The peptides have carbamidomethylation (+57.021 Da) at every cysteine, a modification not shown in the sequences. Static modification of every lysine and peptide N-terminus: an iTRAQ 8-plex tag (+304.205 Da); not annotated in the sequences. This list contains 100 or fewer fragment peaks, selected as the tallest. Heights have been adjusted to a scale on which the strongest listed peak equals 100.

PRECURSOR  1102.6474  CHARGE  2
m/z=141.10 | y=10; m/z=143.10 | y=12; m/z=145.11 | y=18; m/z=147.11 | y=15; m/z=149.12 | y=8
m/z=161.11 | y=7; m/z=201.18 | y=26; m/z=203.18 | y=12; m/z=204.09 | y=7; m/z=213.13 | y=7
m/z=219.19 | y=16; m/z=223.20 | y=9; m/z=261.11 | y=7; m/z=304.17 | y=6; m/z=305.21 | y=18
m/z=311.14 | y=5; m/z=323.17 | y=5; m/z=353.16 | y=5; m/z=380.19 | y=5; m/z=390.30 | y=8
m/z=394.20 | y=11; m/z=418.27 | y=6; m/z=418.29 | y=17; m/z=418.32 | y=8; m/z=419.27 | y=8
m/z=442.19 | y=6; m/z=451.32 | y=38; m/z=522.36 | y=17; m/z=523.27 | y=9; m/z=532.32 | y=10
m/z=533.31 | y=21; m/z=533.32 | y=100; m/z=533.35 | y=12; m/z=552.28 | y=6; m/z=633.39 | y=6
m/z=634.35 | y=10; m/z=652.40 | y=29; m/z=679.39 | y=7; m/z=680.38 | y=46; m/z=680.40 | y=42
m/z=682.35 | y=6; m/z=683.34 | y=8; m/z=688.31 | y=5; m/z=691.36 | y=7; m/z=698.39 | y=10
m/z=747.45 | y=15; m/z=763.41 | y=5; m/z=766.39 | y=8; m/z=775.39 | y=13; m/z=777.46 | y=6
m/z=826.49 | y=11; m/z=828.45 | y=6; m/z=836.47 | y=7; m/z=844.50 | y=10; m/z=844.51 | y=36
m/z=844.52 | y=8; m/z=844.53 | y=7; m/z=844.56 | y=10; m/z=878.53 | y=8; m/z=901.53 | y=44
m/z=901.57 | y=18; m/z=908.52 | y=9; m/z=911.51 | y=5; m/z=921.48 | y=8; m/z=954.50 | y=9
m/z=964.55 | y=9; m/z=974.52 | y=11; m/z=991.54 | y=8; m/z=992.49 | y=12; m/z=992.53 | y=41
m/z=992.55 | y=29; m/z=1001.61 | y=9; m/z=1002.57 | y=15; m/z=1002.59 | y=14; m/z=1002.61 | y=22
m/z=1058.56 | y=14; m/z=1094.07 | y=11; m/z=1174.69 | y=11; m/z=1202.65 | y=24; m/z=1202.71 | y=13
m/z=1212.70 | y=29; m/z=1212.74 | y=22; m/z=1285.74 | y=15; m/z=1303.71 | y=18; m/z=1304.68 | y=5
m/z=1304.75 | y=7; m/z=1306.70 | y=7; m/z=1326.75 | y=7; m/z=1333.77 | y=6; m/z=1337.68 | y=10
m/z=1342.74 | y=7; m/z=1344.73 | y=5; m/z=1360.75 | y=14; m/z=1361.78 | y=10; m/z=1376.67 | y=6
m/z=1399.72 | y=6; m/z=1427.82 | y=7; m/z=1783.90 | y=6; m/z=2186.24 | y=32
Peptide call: LDFPTNPITGPPQAK, probability 99%
Formula: C87[13C]14H162N24[15N]2O28 | Share of listed intensity explained: 37% | Precursor neutral mass: 2203.280 Da | Stretches of unproven order: P7-I8, P12-Q13
Annotated peaks:
- 451.32: y1
- 522.36: y2
- 747.45: y4
- 844.52: y5
- 901.53: y6
- 1002.59: y7
- 1212.74: y9
- 1326.75: y10
- 1427.82: y11
- 836.47: y13 2+
- 418.29: b1
- 533.32: b2
- 680.40: b3
- 992.53: b6
- 1202.65: b8
- 1303.71: b9
- 1360.75: b10
- 633.39: y3-NH3
- 974.52: b6-H2O
- 1342.74: b10-H2O
- 390.30: a1
- 652.40: a3
- 323.17: internal PPQ
- 380.19: internal GPPQ

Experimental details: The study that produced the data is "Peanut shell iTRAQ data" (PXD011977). The sample is from Arachis hypogaea. Sample conditions: run type: fraction series; material: shell; extract: high-pH reversed-phase peptide fraction; itraq channels: mixed treatment conditions. Proteolysis: trypsin. The peptides were measured on TripleTOF 5600.